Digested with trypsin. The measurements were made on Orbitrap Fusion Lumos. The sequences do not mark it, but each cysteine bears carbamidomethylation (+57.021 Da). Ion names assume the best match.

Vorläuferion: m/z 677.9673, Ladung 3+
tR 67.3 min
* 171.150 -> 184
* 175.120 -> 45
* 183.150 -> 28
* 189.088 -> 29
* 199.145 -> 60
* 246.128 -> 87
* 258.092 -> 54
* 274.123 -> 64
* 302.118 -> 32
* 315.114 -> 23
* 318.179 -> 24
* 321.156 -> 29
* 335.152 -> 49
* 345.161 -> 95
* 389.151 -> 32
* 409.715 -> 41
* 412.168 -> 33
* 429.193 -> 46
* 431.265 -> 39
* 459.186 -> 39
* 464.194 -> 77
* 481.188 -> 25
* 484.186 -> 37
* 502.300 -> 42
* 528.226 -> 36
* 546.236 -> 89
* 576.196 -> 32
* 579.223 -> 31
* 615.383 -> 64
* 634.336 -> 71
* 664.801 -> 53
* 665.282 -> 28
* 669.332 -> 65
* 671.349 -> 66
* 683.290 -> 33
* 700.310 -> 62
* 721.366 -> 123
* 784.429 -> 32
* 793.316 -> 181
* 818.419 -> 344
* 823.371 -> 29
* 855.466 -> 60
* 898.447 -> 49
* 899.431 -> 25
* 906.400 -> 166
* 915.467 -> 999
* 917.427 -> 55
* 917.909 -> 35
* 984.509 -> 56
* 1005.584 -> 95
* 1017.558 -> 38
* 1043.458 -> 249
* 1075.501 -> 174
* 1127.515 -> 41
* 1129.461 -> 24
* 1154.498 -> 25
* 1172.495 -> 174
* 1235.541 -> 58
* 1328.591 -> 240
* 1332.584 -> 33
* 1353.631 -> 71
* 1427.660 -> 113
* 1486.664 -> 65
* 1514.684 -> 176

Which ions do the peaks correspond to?
* 915.467 = y9
* 818.419 = y8
* 1075.501 = y10
* 721.366 = y7
* 345.161 = b3
* 546.236 = b5
* 246.128 = a2
* 634.336 = y6
* 1486.664 = y14
* 274.123 = b2
* 700.310 = b7
* 1235.541 = y11
* 258.092 = int. PC
* 898.447 = y9-NH3
* 175.120 = y1
* 409.715 = y8++
* 528.226 = b5-H2O
* 683.290 = b7-NH3
* 412.168 = int. PGPC
* 1332.584 = y12
* 315.114 = int. GPC

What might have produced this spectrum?
1. CLASNPGPCCPPSMGLTGR (99%)

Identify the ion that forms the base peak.
Ion y9 is the peak at m/z 915.467: the last 9 residues (PPSMGLTGR), charge 1+.

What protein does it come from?
Uncharacterized protein (g.23088, A0A1B6FCN3, Cuerna arida), residues 157 to 175; the same sequence is also encoded elsewhere (other genes: 1).

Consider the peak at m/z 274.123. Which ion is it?
The annotation at m/z 274.123 is b2, which stands for the first 2 residues (CL), charge 1+.